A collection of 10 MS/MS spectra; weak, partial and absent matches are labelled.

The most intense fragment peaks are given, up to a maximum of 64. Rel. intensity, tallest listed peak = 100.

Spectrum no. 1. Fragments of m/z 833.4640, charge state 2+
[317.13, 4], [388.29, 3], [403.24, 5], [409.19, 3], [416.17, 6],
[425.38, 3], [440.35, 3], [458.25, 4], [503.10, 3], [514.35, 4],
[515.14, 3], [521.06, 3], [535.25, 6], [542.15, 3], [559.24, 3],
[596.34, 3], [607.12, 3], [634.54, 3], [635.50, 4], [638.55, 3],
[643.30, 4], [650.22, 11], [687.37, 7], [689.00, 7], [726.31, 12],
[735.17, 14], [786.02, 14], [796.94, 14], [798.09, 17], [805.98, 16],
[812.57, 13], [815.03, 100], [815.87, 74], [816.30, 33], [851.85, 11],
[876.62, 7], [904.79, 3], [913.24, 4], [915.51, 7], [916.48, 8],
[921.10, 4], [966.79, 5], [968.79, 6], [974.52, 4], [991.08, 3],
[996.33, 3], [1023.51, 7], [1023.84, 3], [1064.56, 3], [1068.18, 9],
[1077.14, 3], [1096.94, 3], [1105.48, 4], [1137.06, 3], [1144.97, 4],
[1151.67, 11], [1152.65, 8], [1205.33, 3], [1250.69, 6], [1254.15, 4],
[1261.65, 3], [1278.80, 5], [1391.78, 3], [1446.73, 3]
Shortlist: {"STQVVQFILDFLQK": 0.90}
Peak labels: b3 at 317.13, y3 at 388.29, b4 at 416.17, y4 at 535.25, b6 at 643.30, y5 at 650.22, y7 at 876.62, y8 at 1023.51, y9 at 1151.67, y9 iso1 at 1152.65, b11-NH3 at 1261.65, b12 at 1391.78

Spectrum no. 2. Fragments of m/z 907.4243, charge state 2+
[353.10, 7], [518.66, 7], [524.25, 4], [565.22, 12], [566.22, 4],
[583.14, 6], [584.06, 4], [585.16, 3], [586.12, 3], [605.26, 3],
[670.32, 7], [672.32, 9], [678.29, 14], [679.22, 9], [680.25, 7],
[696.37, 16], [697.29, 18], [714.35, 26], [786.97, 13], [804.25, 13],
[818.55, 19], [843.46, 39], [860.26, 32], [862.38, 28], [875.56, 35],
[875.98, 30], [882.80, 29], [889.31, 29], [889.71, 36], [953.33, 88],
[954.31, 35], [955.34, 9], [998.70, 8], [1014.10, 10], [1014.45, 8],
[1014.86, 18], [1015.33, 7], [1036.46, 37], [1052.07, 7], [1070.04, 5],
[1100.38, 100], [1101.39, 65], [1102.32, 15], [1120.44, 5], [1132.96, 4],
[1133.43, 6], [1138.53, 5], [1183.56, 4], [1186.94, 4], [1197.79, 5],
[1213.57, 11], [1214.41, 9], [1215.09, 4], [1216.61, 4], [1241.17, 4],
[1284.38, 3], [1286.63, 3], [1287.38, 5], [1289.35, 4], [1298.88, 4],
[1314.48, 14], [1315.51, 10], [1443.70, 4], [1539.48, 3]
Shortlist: {"EQLETIFPNSMDFSR": 0.90}
Peak labels: b3-H2O at 353.10, y4 at 524.25, b5-H2O at 583.14, b6-H2O at 696.37, b6-NH3 at 697.29, b6 at 714.35, y8 at 953.33, y8 iso1 at 954.31, y9 at 1100.38, y9 iso1 at 1101.39, y10 at 1213.57, y10 iso1 at 1214.41, y11 at 1314.48, y11 iso1 at 1315.51, y12 at 1443.70

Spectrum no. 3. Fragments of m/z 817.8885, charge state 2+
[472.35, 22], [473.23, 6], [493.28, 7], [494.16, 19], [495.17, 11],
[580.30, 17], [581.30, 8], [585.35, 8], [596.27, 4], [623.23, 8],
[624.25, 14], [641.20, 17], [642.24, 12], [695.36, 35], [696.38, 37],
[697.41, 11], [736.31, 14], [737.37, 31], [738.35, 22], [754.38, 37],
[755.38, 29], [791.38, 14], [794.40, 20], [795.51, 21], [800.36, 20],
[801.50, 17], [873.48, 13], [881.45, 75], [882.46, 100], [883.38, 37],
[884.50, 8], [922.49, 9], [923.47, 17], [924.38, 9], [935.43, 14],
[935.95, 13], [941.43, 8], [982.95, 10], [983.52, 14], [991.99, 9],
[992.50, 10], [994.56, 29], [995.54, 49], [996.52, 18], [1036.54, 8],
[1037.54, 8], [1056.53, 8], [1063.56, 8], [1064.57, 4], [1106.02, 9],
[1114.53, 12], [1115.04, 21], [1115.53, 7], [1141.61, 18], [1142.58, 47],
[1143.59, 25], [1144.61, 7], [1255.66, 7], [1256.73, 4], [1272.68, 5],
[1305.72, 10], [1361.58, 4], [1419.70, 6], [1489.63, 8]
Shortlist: {"SENYFISVDSFAQK": 0.99}
Peak labels: y4 at 493.28, b4 at 494.16, y5 at 580.30, y5 iso1 at 581.30, b5-H2O at 623.23, b5-NH3 at 624.25, b5 at 641.20, y6 at 695.36, b6-H2O at 736.31, b6-NH3 at 737.37, b6 at 754.38, y7 at 794.40, y8 at 881.45, b8-H2O at 922.49, b8-NH3 at 923.47, b8-NH3 iso1 at 924.38, y9 at 994.56, a10 at 1114.53, y10 at 1141.61, b10 at 1142.58, b10 iso1 at 1143.59, b11-NH3 at 1272.68

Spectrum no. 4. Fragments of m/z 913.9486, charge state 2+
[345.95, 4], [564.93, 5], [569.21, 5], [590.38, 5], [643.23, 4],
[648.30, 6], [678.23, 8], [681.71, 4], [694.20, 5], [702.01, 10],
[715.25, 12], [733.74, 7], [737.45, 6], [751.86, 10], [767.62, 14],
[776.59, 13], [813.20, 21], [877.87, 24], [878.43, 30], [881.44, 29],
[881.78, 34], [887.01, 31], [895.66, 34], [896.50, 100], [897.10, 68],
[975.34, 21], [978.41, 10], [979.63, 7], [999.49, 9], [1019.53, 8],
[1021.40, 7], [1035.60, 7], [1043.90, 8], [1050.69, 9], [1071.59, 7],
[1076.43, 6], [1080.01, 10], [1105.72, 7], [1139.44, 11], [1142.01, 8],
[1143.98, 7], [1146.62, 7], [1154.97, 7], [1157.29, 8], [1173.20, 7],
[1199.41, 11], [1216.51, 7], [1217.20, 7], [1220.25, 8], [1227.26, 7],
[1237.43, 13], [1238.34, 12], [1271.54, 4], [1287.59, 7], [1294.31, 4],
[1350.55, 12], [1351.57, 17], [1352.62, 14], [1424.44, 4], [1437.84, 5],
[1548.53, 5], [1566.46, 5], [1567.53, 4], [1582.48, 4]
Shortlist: {"VLTEAFM[+15.9949]GLGCVISEEL": 0.90}
Peak labels: y5 at 590.38, b6-H2O at 643.23, b9 at 978.41, y10 at 1019.53, b10 at 1035.60, b12 at 1237.43, b12 iso1 at 1238.34, b13 at 1350.55, b14 at 1437.84, b15-H2O at 1548.53, b15 at 1566.46, b15 iso1 at 1567.53

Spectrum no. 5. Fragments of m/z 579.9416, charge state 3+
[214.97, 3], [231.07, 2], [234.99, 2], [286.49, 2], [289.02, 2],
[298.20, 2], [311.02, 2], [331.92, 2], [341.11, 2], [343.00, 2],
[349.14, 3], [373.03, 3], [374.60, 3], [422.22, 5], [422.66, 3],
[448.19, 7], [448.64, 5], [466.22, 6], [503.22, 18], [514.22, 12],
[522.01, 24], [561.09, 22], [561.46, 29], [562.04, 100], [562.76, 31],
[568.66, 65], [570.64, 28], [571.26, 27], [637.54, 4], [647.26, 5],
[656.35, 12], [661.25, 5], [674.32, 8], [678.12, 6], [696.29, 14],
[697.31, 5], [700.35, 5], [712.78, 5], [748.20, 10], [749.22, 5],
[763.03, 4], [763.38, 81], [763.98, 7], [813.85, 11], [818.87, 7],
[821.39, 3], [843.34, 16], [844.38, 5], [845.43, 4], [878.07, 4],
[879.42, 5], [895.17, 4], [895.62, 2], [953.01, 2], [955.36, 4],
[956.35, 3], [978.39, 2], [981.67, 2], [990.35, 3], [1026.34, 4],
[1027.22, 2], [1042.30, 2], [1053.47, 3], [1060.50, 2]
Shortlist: {"NDEGFNAFFYSLVSK": 0.90}
Peak labels: b3-H2O at 341.11, b7^2 at 374.60, y7^2 at 422.22, b8^2 at 448.19, b9^2 at 522.01, y6 at 696.29, y6 iso1 at 697.31, b7 at 748.20, b7 iso1 at 749.22, y7 at 843.34, y7 iso1 at 844.38, b8 at 895.17, y8 at 990.35, b9 at 1042.30

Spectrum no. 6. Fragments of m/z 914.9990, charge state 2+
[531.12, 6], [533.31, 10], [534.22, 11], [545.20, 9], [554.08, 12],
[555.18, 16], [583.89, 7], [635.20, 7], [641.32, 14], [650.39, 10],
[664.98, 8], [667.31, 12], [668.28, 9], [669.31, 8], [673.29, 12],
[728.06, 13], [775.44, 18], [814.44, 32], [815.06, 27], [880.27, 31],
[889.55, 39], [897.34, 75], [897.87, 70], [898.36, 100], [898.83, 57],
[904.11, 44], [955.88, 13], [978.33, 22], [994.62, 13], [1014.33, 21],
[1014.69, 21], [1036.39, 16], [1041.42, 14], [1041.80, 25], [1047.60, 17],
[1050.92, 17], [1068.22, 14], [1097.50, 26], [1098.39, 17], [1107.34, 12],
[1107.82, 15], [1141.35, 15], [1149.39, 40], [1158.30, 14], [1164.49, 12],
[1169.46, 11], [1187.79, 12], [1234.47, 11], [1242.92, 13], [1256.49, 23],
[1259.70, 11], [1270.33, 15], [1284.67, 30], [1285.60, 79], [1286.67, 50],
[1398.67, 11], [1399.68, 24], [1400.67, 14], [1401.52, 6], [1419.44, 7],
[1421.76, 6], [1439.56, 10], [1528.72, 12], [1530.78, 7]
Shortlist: {"TTVENPFILFLYMIK": 0.90}
Peak labels: b5 at 545.20, y4 at 554.08, y5-NH3 at 650.39, y5 at 667.31, y6 at 814.44, y9 at 1187.79, y10 at 1284.67, y11 at 1398.67, b12-NH3 at 1421.76

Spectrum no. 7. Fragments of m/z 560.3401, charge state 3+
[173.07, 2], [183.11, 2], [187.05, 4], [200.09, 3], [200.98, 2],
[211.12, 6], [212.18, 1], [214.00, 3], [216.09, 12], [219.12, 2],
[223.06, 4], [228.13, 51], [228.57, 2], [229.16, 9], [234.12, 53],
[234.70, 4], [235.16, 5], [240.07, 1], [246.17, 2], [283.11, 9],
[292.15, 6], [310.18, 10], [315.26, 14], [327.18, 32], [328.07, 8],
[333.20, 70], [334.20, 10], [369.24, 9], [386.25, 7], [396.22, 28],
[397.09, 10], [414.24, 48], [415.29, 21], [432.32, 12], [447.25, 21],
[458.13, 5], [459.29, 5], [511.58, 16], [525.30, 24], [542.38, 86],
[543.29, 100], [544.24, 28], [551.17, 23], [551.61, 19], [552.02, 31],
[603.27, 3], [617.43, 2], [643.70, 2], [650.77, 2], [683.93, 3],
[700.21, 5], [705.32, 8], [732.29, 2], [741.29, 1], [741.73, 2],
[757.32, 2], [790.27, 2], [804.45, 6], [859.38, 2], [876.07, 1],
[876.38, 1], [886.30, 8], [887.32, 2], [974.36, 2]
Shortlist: {"IVGGPAIGDIRSRIVR": 0.75}
Peak labels: b4 at 327.18, b8^2 at 333.20, y3-H2O at 369.24, a5 at 396.22, b10^2 at 447.25, b11^2 or y4-H2O at 525.30, y4 at 543.29, y4 iso1 at 544.24, y13^2 at 705.32

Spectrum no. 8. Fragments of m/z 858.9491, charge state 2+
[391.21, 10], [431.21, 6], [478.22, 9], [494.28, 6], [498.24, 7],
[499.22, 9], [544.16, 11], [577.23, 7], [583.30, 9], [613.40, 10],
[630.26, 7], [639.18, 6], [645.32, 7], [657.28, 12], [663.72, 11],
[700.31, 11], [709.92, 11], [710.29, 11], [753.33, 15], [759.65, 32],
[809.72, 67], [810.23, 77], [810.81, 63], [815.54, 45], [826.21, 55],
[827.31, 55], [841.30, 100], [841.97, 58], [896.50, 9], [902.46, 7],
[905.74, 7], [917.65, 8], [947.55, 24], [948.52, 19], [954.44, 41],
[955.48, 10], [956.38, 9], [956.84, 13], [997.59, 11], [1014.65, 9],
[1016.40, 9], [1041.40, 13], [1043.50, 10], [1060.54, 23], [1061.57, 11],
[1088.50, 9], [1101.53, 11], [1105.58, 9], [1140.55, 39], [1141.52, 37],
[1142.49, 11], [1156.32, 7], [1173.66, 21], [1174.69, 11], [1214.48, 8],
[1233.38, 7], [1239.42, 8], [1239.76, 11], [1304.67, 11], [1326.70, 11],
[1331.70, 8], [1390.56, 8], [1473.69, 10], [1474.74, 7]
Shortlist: {"SNNDLLLQNNISFPK": 0.90}
Peak labels: y3 at 391.21, b4 at 431.21, y4 at 478.22, b5 at 544.16, b6-H2O at 639.18, b6 at 657.28, b7-NH3 at 753.33, y14^2 at 815.54, y8 at 947.55, y9 at 1060.54, y9 iso1 at 1061.57, y10 at 1173.66, y10 iso1 at 1174.69, b11 at 1239.76, b12 at 1326.70, b13 at 1473.69, b13 iso1 at 1474.74

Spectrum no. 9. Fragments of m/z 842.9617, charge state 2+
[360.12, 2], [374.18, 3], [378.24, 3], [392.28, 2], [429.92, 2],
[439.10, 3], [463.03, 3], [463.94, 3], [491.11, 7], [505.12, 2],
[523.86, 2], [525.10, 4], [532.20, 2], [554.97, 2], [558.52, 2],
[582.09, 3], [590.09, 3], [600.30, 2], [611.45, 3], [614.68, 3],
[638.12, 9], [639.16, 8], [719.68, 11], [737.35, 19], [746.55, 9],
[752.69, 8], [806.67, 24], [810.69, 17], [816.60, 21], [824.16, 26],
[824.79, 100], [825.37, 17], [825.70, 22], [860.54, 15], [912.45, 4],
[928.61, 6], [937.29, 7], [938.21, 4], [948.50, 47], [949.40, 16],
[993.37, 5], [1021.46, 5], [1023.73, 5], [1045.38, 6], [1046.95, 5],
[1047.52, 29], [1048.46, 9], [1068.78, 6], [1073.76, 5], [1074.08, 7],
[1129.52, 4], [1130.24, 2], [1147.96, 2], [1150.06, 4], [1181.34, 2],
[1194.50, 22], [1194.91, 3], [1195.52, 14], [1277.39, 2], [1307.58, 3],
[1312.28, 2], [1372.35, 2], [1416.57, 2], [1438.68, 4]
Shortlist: {"FVMIFVPYWLLEK": 0.90}
Peak labels: b3-H2O at 360.12, b3 at 378.24, a4 at 463.03, b4 at 491.11, b5 at 638.12, y11^2 at 719.68, b6 at 737.35, y7 at 948.50, y7 iso1 at 949.40, y8 at 1047.52, y8 iso1 at 1048.46, y9 at 1194.50, y10 at 1307.58, y11 at 1438.68

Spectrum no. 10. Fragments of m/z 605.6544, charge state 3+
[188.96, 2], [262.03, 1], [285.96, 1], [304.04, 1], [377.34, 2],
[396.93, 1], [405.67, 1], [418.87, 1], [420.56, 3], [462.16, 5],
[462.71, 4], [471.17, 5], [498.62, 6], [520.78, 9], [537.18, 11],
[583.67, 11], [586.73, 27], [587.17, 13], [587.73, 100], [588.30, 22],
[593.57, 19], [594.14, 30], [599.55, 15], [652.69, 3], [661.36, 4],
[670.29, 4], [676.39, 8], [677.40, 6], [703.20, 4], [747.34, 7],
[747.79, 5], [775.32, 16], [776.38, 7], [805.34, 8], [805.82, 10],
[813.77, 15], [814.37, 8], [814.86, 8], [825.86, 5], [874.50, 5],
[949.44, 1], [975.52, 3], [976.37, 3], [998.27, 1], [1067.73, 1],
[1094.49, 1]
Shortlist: {"STDGDKVHTVVLSTIDK": 0.98}
Peak labels: b8^2 at 420.56, b9-H2O^2 at 462.16, b9^2 at 471.17, b10^2 at 520.78, y15-H2O^3 at 537.18, b6-NH3 at 587.17, prec-H2O^3 at 599.55, y6 at 676.39, b7 at 703.20, y14-H2O^2 at 747.34, y7 at 775.32, y7 iso1 at 776.38, y15-H2O^2 or y15-NH3^2 at 805.34, y15^2 at 813.77, b16-H2O^2 at 825.86, y8 at 874.50, y9 at 975.52

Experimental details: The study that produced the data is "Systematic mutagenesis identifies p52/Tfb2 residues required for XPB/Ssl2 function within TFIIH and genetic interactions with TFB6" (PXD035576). The sample originates from Saccharomyces cerevisiae. Peptides were produced with trypsin as the protease. Which instrument? Orbitrap Eclipse. Fragments were measured at unit resolution, so match them within 0.5 m/z.